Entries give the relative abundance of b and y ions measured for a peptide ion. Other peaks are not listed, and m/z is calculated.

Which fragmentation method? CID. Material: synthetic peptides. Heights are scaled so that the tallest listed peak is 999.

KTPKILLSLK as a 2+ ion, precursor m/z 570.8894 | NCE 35
230.150 86 b2
260.197 17 y2
341.237 17 b6++
347.229 241 y3
397.779 34 b7++
407.792 52 y7++
441.295 17 b8++
455.298 34 b4
456.318 344 y8++
460.313 52 y4
497.837 482 b9++
506.842 964 y9++
681.466 34 b6
686.481 103 y6
794.550 69 b7
814.576 34 y7
881.582 52 b8
911.629 999 y8
994.666 138 b9
1012.677 172 y9

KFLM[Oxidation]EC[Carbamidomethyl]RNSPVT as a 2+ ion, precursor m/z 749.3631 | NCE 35
276.171 19 b2
316.187 55 y3
389.255 37 b3
536.290 19 b4
548.257 19 b8++
555.239 19 y9++
591.773 74 b9++
640.300 148 b10++
665.333 55 b5
673.363 74 y6
685.316 74 y11++
689.834 999 b11++
833.393 148 y7
962.436 111 y8
1095.507 37 b8
1109.471 74 y9
1182.539 92 b9
1222.555 92 y10
1369.624 74 y11

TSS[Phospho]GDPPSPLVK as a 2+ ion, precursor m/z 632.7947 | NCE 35
189.087 20 b2
246.181 20 y2
356.085 20 b3
359.265 20 y3
369.231 170 y7++
413.107 30 b4
426.745 20 y8++
456.318 110 y4
528.134 769 b5
538.755 210 y10++
543.350 30 y5
582.271 30 y11++
625.187 20 b6
640.403 30 y6
737.456 999 y7
809.271 40 b8
852.483 20 y8
909.504 20 y9
1019.408 10 b10
1076.502 30 y10
1118.477 50 b11

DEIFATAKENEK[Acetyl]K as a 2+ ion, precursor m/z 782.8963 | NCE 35
245.077 220 b2
317.218 360 y2
358.161 290 b3
409.224 20 y6++
438.727 20 b8++
444.743 50 y7++
446.261 60 y3
495.267 80 y8++
503.248 20 b9++
505.229 130 b4
530.785 200 y9++
560.304 230 y4
576.266 130 b5
604.320 450 y10++
624.791 20 b11++
660.862 639 y11++
677.314 90 b6
689.346 420 y5
709.844 40 b12++
725.383 330 y12++
748.351 70 b7
817.441 579 y6
876.446 40 b8
888.479 629 y7
989.526 999 y8
1005.489 210 b9
1060.563 829 y9
1119.532 100 b10
1207.632 519 y10
1248.574 370 b11
1320.716 30 y11
1418.680 200 b12

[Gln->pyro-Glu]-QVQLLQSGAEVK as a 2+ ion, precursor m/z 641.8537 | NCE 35
211.108 10 b2
246.181 100 y2
295.661 30 y6++
339.166 370 b3
375.224 120 y3
446.261 70 y4
452.250 749 b4
472.774 20 y9++
503.282 270 y5
536.803 220 y10++
565.334 909 b5
586.338 30 y11++
590.314 679 y6
693.393 100 b6
718.373 999 y7
780.425 220 b7
831.457 400 y8
837.446 20 b8
908.484 160 b9
944.541 100 y9
1037.526 130 b10
1136.595 250 b11

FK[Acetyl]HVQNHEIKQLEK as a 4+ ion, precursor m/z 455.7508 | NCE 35
147.113 80 y1
195.123 10 y3++
228.124 30 b3++
259.153 30 y4++
276.155 30 y2
277.658 20 b4++
318.181 230 b2
323.200 50 y5++
341.687 90 b5++
354.842 110 b8+++
379.742 999 y6++
389.239 110 y3
392.537 40 b9+++
398.709 50 b6++
435.235 160 b10+++
444.263 170 y7++
467.238 170 b7++
477.921 40 b11+++
501.607 959 y12+++
512.793 80 y8++
515.616 150 b12+++
517.298 220 y4
531.759 629 b8++
554.309 50 b4
558.309 669 y13+++
569.814 160 y9++
588.301 270 b9++
633.844 100 y10++
645.393 110 y5
652.349 100 b10++
682.367 20 b5
683.378 80 y11++
716.378 50 b11++
758.477 60 y6
772.920 40 b12++
796.410 30 b6
887.520 10 y7
1175.596 20 b9